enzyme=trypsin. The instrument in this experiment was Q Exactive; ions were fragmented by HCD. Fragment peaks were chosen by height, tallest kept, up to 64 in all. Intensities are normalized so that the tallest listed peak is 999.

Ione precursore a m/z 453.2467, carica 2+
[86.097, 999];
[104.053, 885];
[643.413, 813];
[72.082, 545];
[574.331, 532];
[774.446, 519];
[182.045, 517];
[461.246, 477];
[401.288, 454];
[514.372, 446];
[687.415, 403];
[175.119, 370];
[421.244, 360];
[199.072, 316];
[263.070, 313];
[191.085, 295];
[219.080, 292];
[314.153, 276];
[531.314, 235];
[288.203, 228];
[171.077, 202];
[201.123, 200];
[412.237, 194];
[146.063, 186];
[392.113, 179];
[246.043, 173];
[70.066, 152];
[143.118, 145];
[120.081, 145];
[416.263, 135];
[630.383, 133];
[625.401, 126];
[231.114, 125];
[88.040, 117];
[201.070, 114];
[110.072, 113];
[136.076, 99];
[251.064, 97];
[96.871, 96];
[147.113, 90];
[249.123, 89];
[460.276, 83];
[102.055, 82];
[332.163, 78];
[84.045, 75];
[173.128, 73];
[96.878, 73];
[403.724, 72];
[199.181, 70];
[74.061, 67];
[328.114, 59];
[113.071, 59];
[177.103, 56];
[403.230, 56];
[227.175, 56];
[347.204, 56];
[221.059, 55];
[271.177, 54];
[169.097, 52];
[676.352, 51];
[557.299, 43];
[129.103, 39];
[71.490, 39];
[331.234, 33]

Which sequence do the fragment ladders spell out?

The precursor ion (m/z 453.2467, charge 2+) has a neutral mass of 904.479 Da.

Beginning at water plus a proton (19.018), read the y ions from the C-terminus:
y1 175.119: +156.101 = R
y3 347.204: +172.085 = possibly A + T (order not shown)
y4 461.246: +114.042 = N
y5 574.331: +113.085 = L/I
y6 687.415: +113.084 = L/I
y7 774.446: +87.031 = S
What remains between the final y ion and the whole peptide (MH+)? 131.04 = M

Here is the b series, read from the N-terminus and starting from a proton (1.007):
b2 219.080: +218.073 = possibly A + M(+15.99), or M + S (order not shown)
b3 332.163: +113.083 = L/I

The steps fix MSLLN[172.085]R, where a mass stands for residues that they leave open. I and L are not distinguished.

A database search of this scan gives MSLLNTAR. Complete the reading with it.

- TA: calculated 172.085, observed 172.085
The peptide's calculated mass is 904.480 Da.

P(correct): 0.99
Fragment ions: y1 = 175.119 | y3 = 347.204 | y4 = 461.246 | y5 = 574.331 | y6 = 687.415 | y7 = 774.446 | b2 = 219.080 | b3 = 332.163 | y5-NH3 = 557.299 | b2-H2O = 201.070 | b3-H2O = 314.153 | a2 = 191.085 | T immonium = 74.061 | L/I immonium = 86.097 | M immonium = 104.053
Probably co-isolated: DM[Oxidation]EIILR [z=2] - b2 = 263.070 | y2 = 288.203 | b3 = 392.113 | y3 = 401.288 | y4 = 514.372 | y5 = 643.413